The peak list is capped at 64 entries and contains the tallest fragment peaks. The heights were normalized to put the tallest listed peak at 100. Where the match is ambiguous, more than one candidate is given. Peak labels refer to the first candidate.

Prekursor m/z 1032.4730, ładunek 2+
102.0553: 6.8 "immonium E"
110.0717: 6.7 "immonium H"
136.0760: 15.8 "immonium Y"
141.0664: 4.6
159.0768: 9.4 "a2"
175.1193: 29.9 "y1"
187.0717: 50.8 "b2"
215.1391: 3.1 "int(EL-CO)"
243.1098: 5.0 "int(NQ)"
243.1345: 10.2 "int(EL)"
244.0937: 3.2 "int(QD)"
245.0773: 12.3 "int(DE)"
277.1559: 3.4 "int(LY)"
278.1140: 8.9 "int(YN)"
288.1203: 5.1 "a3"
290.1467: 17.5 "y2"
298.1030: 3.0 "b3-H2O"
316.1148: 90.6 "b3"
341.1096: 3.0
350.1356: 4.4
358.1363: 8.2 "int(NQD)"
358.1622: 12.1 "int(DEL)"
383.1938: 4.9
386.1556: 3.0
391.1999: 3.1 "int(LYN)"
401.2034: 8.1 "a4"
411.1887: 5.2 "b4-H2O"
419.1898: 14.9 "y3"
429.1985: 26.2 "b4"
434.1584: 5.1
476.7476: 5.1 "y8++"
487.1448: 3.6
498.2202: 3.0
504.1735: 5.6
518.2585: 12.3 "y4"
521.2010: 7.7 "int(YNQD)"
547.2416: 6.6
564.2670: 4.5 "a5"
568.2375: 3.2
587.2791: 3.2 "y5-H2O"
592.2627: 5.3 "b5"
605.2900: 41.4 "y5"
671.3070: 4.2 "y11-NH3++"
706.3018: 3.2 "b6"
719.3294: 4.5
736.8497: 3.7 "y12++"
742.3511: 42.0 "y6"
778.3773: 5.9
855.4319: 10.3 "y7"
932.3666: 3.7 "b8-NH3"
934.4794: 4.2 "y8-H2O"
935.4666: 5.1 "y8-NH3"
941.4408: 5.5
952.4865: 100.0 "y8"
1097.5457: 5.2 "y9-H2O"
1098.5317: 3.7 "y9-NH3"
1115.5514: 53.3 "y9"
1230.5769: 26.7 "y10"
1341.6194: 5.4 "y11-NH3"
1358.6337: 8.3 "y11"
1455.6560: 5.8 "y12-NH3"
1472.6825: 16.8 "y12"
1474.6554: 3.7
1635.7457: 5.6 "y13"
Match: ADELYNQDYPIHSVEDR
Assignment confidence: 99%
Modifications: none
Chemical formula: C89H130N24O33
Precursor mass error: +4.0 ppm
Matched intensity: 92%
Bonds covered: 15 of 16
Protein: Glycine amidinotransferase, mitochondrial (GATM, P50440)
Residues: 219-235
Measured neutral mass: 2062.931 Da

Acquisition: Taxon: Homo sapiens. Sample conditions: clinical group: histologically normal; time: adult; material: kidney; extract: basic reversed-phase peptide fractionation; method: basic reversed-phase fractionation, LTQ Orbitrap Velos; fraction: 23. Fragmentation was carried out by HCD.